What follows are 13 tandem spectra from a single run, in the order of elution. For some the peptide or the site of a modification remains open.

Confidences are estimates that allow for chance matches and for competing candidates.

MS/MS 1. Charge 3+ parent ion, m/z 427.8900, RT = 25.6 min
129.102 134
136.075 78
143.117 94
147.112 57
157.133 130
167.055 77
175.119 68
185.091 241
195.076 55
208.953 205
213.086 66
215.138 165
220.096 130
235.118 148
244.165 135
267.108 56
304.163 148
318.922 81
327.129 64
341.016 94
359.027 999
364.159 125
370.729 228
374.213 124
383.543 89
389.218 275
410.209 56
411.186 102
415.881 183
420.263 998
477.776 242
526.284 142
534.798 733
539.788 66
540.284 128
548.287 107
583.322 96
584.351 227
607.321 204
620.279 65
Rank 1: DPNDVRPIQAR selected as M+1
Match probability: 90%
Molecular formula: C53H89N19O18 | Bonds covered: 8 of 10 | Species: Homo sapiens
Ion assignments: {"y_1": 175.119, "y_3": 374.213, "y_5": 584.351, "y_6++": 370.729, "y_7++": 420.263, "y_8++": 477.776, "y_9++": 534.798, "y_10++": 583.322, "y_10+++": 389.218, "b_2": 213.086, "b_3": 327.129, "y_9-NH3++": 526.284, "b_2-H2O": 195.076, "a_2": 185.091}

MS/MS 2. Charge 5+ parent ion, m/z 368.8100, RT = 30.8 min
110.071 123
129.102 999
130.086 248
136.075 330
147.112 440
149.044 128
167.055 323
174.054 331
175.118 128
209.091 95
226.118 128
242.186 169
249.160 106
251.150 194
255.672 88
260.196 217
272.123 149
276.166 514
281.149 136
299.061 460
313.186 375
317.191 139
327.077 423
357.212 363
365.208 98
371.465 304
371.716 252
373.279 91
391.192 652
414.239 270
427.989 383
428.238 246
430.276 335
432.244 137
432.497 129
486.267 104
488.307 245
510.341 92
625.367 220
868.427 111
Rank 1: LKDNKPN[Deamidated]YKLDHIIK
Match probability: 50%
Alternatives: LKDN[Deamidated]KPNYKLDHIIK [45%]
Same sequence; the site is what is uncertain.
Species: Homo sapiens
Ion assignments for the first candidate: {"y_1": 147.112, "y_2": 260.196, "y_3": 373.279, "y_4": 510.341, "y_4++": 255.672, "y_5": 625.367, "y_5++": 313.186, "b_2": 242.186, "b_3": 357.212, "y_1-H2O": 129.102, "y_1-NH3": 130.086, "p-H2O^5": 365.208, "internal-KDNK": 486.267, "immonium H": 110.071, "immonium Y": 136.075}

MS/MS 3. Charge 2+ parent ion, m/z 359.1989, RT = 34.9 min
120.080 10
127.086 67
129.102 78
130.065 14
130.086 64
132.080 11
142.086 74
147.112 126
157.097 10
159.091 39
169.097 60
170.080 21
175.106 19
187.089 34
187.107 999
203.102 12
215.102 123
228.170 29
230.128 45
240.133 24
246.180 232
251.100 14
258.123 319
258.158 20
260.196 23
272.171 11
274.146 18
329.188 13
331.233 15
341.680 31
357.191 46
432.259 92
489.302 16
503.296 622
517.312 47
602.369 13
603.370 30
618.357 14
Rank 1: DVAWVK
Match probability: 99%
Molecular formula: C34H52N8O9 | Bonds covered: 5 of 5 | Species: Homo sapiens
Ion assignments: {"y_1": 147.112, "y_2": 246.180, "y_3": 432.259, "y_4": 503.296, "y_5": 602.369, "b_2": 215.102, "y_1-H2O": 129.102, "y_1-NH3": 130.086, "y_2-H2O": 228.170, "a_2": 187.107, "internal-AW-CO": 230.128, "internal-AW": 258.123, "internal-VAW": 357.191, "immonium W": 159.091}

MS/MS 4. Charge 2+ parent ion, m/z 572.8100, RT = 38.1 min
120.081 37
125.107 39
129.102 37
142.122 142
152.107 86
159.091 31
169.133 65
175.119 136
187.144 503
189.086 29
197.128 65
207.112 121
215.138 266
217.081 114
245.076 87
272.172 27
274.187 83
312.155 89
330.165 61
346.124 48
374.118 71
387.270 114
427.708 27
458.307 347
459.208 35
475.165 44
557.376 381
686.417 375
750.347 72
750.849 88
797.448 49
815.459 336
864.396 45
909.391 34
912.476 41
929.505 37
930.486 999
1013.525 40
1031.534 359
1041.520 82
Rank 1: LTDEQ[Deamidated]VALVR
Match probability: 99%
Molecular formula: C49H85N13O18 | Bonds covered: 9 of 9 | Species: Homo sapiens
Ion assignments: {"y_1": 175.119, "y_2": 274.187, "y_3": 387.270, "y_4": 458.307, "y_5": 557.376, "y_6": 686.417, "y_7": 815.459, "y_8": 930.486, "y_9": 1031.534, "b_2": 215.138, "b_3": 330.165, "b_4": 459.208, "y_7-H2O": 797.448, "y_8-H2O": 912.476, "y_9-H2O": 1013.525, "b_2-H2O": 197.128, "b_3-H2O": 312.155, "a_2": 187.144, "internal-TD-CO": 189.086, "internal-TD": 217.081, "internal-DE": 245.076, "internal-TDE": 346.124, "internal-DEQ[Deamidated]": 374.118, "internal-TDEQ[Deamidated]": 475.165}

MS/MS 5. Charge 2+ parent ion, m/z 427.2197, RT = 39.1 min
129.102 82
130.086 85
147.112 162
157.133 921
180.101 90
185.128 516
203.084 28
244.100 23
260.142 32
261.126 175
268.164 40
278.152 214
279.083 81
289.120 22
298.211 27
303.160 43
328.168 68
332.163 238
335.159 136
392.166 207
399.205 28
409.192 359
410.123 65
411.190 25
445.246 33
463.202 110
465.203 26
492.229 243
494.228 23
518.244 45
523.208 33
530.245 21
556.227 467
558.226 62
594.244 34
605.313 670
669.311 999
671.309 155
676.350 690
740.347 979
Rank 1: LAIM[Oxidation]MMK
Match probability: 99%
Molecular formula: C36H68N8O9S3 | Bonds covered: 6 of 6 | Species: Homo sapiens
Ion assignments: {"y_1": 147.112, "y_2": 278.152, "y_3": 409.192, "y_4": 556.227, "y_5": 669.311, "y_5++": 335.159, "y_6": 740.347, "b_2": 185.128, "b_3": 298.211, "b_4": 445.246, "y_1-H2O": 129.102, "y_1-NH3": 130.086, "y_2-H2O": 260.142, "y_2-NH3": 261.126, "y_3-NH3": 392.166, "y_4-CH4SO": 492.229, "y_5-CH4SO": 605.313, "y_5-CH4SO++": 303.160, "y_6-CH4SO": 676.350, "a_2": 157.133, "internal-M[Oxidation]M": 279.083, "internal-AIM[Oxidation]": 332.163, "internal-M[Oxidation]MM": 410.123, "internal-AIM[Oxidation]M": 463.202, "internal-IM[Oxidation]MM": 523.208}

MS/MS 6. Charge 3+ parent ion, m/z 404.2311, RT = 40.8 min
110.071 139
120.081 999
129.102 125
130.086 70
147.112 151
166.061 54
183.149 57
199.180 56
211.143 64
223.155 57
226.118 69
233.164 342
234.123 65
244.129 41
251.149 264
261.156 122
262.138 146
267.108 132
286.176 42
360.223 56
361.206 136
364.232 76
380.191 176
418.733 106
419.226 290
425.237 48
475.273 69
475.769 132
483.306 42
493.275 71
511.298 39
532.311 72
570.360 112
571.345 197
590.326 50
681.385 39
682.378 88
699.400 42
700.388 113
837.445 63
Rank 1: FLLHEPIVN[Deamidated]K
Match probability: 99%
Molecular formula: C58H91N13O15 | Bonds covered: 8 of 9 | Species: Homo sapiens
Ion assignments: {"y_1": 147.112, "y_2": 262.138, "y_3": 361.206, "y_5": 571.345, "y_5++": 286.176, "y_6": 700.388, "y_7": 837.445, "y_7++": 419.226, "y_8++": 475.769, "y_9++": 532.311, "b_2": 261.156, "b_4": 511.298, "b_8++": 475.273, "y_1-H2O": 129.102, "y_1-NH3": 130.086, "y_2-H2O": 244.129, "y_6-H2O": 682.378, "a_2": 233.164, "a_4": 483.306, "internal-PI-CO": 183.149, "internal-PI": 211.143, "internal-LH-CO": 223.155, "internal-LH": 251.149, "internal-HE": 267.108, "internal-LLH": 364.232, "internal-LHE": 380.191, "internal-PIVN[Deamidated]": 425.237, "internal-LLHE": 493.275, "immonium H": 110.071, "immonium F": 120.081}

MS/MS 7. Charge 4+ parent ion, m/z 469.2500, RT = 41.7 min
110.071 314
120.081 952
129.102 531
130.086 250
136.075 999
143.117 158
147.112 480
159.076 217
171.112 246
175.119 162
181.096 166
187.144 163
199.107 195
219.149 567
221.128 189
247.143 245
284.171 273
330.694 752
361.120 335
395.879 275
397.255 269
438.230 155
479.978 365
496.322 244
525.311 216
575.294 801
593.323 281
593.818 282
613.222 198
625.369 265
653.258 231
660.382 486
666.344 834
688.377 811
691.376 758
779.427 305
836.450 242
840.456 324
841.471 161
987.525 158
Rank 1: YTRPGLPTFSQEVLHK selected as M+1
Match probability: 90%
Molecular formula: C86H133N23O24 | Bonds covered: 9 of 15 | Species: Homo sapiens
Ion assignments: {"y_1": 147.112, "y_2": 284.171, "y_3": 397.255, "y_4": 496.322, "y_5": 625.369, "y_7": 840.456, "y_8": 987.525, "y_10++": 593.323, "y_10+++": 395.879, "b_5": 575.294, "b_6": 688.377, "y_1-H2O": 129.102, "y_1-NH3": 130.086, "a_6": 660.382, "internal-GL-CO": 143.117, "internal-GL": 171.112, "internal-PT-H2O": 181.096, "internal-PT": 199.107, "immonium H": 110.071, "immonium F": 120.081, "immonium Y": 136.075}

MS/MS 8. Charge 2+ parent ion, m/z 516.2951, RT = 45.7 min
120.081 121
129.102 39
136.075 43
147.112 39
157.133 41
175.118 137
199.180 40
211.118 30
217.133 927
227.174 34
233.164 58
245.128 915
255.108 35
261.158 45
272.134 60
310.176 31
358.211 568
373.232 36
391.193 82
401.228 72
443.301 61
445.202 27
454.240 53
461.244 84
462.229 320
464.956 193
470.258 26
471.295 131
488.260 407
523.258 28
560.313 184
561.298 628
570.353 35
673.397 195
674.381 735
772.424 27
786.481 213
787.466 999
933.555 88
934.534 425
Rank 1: PFLLVASQ[Deamidated]R
Match probability: 99%
Molecular formula: C48H78N12O13 | Bonds covered: 7 of 8 | Species: Homo sapiens
Ion assignments: {"y_1": 175.118, "y_3": 391.193, "y_4": 462.229, "y_5": 561.298, "y_6": 674.381, "y_7": 787.466, "y_8": 934.534, "b_2": 245.128, "b_3": 358.211, "b_4": 471.295, "y_4-NH3": 445.202, "a_2": 217.133, "a_4": 443.301, "internal-LL-CO": 199.180, "internal-LL": 227.174, "internal-FL-CO": 233.164, "internal-FL": 261.158, "immonium F": 120.081}

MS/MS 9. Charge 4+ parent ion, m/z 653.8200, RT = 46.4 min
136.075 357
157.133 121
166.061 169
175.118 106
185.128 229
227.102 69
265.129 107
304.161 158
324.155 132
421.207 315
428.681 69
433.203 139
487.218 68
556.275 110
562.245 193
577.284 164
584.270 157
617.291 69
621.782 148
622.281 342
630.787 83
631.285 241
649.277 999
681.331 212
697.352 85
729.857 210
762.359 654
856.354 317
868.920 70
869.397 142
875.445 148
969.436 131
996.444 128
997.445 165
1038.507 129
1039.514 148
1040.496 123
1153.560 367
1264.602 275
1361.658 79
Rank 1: LALPGHAESYNPPPEYLLSEEER selected as M+1
Match probability: 90%
Molecular formula: C117H175N29O39 | Bonds covered: 13 of 22 | Species: Homo sapiens
Ion assignments: {"y_1": 175.118, "y_2": 304.161, "y_3": 433.203, "y_4": 562.245, "y_5": 649.277, "y_6": 762.359, "y_7": 875.445, "y_8": 1038.507, "y_10": 1264.602, "y_11": 1361.658, "y_11++": 681.331, "y_12++": 729.857, "b_2": 185.128, "b_10": 1039.514, "b_11": 1153.560, "b_11++": 577.284, "b_16++": 868.920, "b_12-NH3++": 617.291, "a_2": 157.133, "internal-PE": 227.102, "internal-PPE": 324.155, "internal-PPPE": 421.207, "internal-PPEY": 487.218, "internal-PPPEY": 584.270, "internal-PPPEYL": 697.352, "immonium Y": 136.075}

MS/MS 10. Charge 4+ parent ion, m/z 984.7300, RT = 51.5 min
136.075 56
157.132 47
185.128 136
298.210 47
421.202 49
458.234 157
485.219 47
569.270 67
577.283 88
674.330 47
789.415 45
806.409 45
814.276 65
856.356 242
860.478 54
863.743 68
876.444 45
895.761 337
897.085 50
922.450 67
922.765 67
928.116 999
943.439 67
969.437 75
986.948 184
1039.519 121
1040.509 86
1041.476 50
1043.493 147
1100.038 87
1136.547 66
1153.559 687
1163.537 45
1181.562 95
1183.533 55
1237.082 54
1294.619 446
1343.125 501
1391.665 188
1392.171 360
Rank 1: LALPGHAESYNPPPEYLLSEEERLAWEQQEPGER selected as M+1
Match probability: 90%
Molecular formula: C175H260N46O58 | Bonds covered: 14 of 33 | Species: Homo sapiens
Ion assignments: {"y_4": 458.234, "y_15++": 943.439, "y_16++": 986.948, "y_17++": 1043.493, "y_18++": 1100.038, "y_19++": 1181.562, "y_21++": 1294.619, "y_22++": 1343.125, "y_22+++": 895.761, "y_23++": 1391.665, "y_23+++": 928.116, "b_2": 185.128, "b_3": 298.210, "b_8": 789.415, "b_9": 876.444, "b_10": 1039.519, "b_11": 1153.559, "b_11++": 577.283, "b_13++": 674.330, "y_5-H2O": 569.270, "y_20-H2O++": 1237.082, "b_11-NH3": 1136.547, "a_2": 157.132, "immonium Y": 136.075, "y_23++ M+1": 1392.171}

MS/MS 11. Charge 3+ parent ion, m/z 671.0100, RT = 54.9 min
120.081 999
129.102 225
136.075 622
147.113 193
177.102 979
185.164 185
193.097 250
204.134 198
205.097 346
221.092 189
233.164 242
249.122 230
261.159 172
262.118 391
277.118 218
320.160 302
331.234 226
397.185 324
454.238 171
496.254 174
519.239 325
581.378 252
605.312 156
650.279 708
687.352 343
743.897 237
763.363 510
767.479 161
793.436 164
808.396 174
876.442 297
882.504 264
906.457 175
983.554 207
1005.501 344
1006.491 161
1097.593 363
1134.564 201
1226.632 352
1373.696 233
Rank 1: GFGYVLFENTDSVHLALK selected as M+1
Match probability: 90%
Molecular formula: C94H140N22O27 | Bonds covered: 13 of 17 | Species: Homo sapiens
Ion assignments: {"y_1": 147.113, "y_3": 331.234, "y_5": 581.378, "y_7": 767.479, "y_8": 882.504, "y_9": 983.554, "y_10": 1097.593, "y_11": 1226.632, "y_12": 1373.696, "y_12++": 687.352, "y_13++": 743.897, "y_14++": 793.436, "b_2": 205.097, "b_3": 262.118, "y_1-H2O": 129.102, "y_11-NH3++": 605.312, "a_2": 177.102, "internal-GY-CO": 193.097, "internal-GY": 221.092, "internal-LF-CO": 233.164, "internal-FE-CO": 249.122, "internal-LF": 261.159, "internal-FE": 277.118, "internal-GYV": 320.160, "immonium F": 120.081, "immonium Y": 136.075}

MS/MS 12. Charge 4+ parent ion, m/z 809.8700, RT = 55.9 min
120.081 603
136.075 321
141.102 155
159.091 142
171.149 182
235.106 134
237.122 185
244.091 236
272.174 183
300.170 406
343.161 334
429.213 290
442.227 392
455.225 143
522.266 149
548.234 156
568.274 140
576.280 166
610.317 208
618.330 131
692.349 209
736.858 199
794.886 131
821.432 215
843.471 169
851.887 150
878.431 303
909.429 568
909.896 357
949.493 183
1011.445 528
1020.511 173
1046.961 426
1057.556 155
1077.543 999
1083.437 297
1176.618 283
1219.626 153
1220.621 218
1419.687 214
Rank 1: LWEFPINNEAGFDDDGSEFHEHIFLEK selected as M+1
Match probability: 85%
Alternatives: another sequence or form [15%]
Molecular formula: C149H203N35O47 | Bonds covered: 7 of 26 | Species: Homo sapiens
Ion assignments: {"y_12++": 736.858, "y_14++": 851.887, "y_17++": 1011.445, "y_18++": 1046.961, "b_2": 300.170, "b_3": 429.213, "b_4": 576.280, "a_2": 272.174, "internal-PINNE": 568.274, "immonium F": 120.081, "immonium W": 159.091}

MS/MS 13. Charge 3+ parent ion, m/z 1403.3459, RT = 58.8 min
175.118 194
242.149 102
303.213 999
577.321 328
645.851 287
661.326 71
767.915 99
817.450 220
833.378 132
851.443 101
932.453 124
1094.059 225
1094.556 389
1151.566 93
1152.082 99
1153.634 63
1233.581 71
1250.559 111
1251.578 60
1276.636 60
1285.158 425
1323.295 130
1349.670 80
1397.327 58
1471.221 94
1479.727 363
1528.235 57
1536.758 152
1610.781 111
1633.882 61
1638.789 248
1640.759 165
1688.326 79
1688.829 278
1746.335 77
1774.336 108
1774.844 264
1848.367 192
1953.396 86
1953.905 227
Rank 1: LQSGQFGDVGFNPYEPAVDFFSGDVMIHPVTNRPADKR
Match probability: 90%
Molecular formula: C189H279N51O57S | Bonds covered: 16 of 37 | Species: Homo sapiens
Ion assignments: {"y_1": 175.118, "y_2": 303.213, "y_10": 1153.634, "y_10++": 577.321, "y_11++": 645.851, "y_13++": 767.915, "y_14": 1633.882, "y_14++": 817.450, "y_19++": 1094.059, "y_20++": 1151.566, "y_23++": 1285.158, "y_24++": 1349.670, "y_26++": 1479.727, "y_27++": 1536.758, "y_29++": 1638.789, "y_30++": 1688.326, "y_32++": 1774.336, "b_2": 242.149, "b_6": 661.326, "b_8": 833.378, "b_9": 932.453, "b_12": 1250.559, "b_36++": 1953.396, "y_23-NH3++": 1276.636, "y_26-NH3++": 1471.221, "y_27-NH3++": 1528.235, "p-H2O+++": 1397.327, "y_19++ M+1": 1094.556, "y_30++ M+1": 1688.829, "y_32++ M+1": 1774.844, "b_36++ M+1": 1953.905}

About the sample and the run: Sampled organism(s): Homo sapiens. The digesting enzyme was trypsin. Ions fragmented via HCD.